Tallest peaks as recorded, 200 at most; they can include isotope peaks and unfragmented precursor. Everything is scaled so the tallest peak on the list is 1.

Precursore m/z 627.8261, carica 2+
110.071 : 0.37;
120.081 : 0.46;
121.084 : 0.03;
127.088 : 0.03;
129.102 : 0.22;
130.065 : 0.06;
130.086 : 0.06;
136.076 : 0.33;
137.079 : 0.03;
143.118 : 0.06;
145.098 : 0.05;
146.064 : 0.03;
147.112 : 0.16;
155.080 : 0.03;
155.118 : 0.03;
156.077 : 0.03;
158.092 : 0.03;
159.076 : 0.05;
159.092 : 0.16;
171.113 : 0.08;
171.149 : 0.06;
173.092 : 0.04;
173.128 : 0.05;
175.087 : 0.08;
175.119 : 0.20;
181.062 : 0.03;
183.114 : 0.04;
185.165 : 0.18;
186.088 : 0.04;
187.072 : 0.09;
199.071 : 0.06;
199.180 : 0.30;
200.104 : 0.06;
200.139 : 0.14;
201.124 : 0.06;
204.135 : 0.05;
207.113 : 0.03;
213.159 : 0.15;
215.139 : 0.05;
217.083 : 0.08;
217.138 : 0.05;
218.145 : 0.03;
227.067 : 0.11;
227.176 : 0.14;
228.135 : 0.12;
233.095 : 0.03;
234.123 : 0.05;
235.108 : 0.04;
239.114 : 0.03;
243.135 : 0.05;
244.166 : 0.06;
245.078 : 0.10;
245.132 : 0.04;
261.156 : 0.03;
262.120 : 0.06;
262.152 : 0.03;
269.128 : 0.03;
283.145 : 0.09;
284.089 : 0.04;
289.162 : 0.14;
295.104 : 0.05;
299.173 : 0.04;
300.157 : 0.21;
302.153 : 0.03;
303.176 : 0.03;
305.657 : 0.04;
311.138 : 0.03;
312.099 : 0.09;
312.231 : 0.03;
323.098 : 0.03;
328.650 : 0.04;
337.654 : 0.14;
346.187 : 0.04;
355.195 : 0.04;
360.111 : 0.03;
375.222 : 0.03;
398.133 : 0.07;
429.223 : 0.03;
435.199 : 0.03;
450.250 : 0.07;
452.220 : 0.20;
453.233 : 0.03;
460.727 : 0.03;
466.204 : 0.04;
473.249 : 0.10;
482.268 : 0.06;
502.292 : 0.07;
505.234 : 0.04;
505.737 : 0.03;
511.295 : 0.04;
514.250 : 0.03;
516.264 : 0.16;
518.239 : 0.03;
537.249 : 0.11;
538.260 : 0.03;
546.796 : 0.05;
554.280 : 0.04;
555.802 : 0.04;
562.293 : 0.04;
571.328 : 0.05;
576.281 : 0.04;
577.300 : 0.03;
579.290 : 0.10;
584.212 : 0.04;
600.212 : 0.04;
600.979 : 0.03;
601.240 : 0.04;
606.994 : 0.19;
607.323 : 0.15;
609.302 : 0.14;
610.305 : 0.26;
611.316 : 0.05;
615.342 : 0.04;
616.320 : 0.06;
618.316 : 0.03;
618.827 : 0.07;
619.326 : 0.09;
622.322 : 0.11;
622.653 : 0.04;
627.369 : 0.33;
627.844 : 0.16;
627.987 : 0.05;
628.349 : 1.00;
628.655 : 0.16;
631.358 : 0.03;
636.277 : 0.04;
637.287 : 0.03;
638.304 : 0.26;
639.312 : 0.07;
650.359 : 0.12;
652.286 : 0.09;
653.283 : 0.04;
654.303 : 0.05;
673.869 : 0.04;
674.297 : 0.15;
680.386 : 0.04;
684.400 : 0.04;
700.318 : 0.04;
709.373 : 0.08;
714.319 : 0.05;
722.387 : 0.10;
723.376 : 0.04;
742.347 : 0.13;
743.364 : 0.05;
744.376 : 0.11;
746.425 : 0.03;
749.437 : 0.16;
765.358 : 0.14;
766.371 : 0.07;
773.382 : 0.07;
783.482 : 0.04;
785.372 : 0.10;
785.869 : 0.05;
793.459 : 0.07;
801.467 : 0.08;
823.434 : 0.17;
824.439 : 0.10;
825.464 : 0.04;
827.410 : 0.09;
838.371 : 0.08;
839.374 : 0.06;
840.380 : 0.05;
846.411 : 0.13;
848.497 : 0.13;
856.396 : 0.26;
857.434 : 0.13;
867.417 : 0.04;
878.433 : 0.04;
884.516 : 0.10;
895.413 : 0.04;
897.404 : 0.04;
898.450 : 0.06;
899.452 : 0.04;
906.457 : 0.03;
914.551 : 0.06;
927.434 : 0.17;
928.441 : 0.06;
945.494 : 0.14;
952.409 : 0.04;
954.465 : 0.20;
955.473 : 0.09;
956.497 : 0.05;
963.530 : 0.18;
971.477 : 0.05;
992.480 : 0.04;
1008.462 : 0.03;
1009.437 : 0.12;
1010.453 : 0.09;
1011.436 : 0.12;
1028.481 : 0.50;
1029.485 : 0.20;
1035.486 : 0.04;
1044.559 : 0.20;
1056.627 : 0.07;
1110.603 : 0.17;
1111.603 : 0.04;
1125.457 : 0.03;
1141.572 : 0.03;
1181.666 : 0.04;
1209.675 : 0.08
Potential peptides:
1. LLTANYEFQR - confident
PTMs: none
Formula: C57H87N15O17
Precursor mass error: -2.2 ppm
Cleavages seen: 9 of 9
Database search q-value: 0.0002
Annotated peaks: 120.081 imm F, 121.084 imm F isotope, 136.076 imm Y, 137.079 imm Y isotope, 158.092 y1-NH3, 175.119 y1, 199.180 a2, 227.176 b2, 303.176 y2, 450.250 y3, 579.290 y4, 618.827 precursor-H2O(2+), 619.326 precursor-H2O(2+) isotope, 742.347 y5, 856.396 y6, 927.434 y7, 928.441 y7 isotope, 1028.481 y8, 1029.485 y8 isotope, 1141.572 y9
Further peaks fit a co-eluting peptide: NFNLPYQDSR, 2+, precursor 627.30. Ions: 262.120 b2, 262.152 y2, 505.234 y4, 765.358 y6, 878.433 y7, 992.480 y8

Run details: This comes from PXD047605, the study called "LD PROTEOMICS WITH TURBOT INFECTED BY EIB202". Material from Scophthalmus maximus was analysed. Sample details: material: liver lipid droplets; time: 48 hours post-injection; treatment: PBS injection (control). Digested with trypsin. Mass spectrometer Q Exactive HF, fragmentation HCD.